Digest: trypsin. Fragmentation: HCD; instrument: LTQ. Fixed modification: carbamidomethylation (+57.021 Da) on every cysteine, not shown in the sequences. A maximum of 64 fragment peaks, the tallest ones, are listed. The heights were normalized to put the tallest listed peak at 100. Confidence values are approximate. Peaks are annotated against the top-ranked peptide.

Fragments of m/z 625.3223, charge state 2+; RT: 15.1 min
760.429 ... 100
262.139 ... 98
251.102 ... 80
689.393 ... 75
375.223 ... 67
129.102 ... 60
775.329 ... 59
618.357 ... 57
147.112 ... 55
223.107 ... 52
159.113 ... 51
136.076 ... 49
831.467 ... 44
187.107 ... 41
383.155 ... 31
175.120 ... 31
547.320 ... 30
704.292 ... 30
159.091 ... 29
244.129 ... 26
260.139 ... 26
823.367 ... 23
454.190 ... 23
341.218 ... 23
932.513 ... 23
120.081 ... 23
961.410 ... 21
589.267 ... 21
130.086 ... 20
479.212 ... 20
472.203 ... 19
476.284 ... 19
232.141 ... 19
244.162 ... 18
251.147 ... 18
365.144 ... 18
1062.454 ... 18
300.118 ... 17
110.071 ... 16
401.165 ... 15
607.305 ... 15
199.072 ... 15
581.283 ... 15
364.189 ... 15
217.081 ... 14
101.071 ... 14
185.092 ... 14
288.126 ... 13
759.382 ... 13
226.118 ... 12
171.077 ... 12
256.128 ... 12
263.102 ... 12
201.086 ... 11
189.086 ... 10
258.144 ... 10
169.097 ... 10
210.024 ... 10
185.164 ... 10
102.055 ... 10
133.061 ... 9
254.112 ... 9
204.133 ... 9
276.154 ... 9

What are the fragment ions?
175.120  y1+
476.284  y4+
547.320  y5+
618.357  y6+
689.393  y7+
760.429  y8+
831.467  y9+
932.513  y10+
217.081  b2+
199.072  b2-H2O+
300.118  b3-H2O+
401.165  b4-H2O+
472.203  b5-H2O+
102.055  a1+
189.086  a2+
226.118  int(TAA-H2O)
244.129  int(TAA)

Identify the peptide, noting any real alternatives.
ESTTAAAAASTIR - firm

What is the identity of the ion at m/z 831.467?
You are looking at y9+ at m/z 831.467, which corresponds to the last 9 residues (AAAAASTIR), charge 1+.